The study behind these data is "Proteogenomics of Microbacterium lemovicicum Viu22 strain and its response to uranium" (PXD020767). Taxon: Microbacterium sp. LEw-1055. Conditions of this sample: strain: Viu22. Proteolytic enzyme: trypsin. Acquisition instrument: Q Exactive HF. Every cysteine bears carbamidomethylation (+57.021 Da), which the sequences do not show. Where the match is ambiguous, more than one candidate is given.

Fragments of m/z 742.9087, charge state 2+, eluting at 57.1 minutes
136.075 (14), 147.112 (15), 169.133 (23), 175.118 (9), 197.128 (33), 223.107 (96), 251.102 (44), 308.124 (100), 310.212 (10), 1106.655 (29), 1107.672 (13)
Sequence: SYGAPVIVHAITEK - 90%
Molecular formula: C68H109N17O20
Monoisotopic mass: 1483.8035 Da
Backbone bonds with an ion: 4 of 13
Observed mass: 1483.803 Da
Residues whose order the peaks leave open: S1-Y2, P5-E13
Peak assignments: y1 (147.112), y10 (1106.655), b2 (251.102), b3 (308.124), a2 (223.107), int. PV-CO (169.133), int. PV (197.128), int. PVI (310.212), imm(Y) (136.075)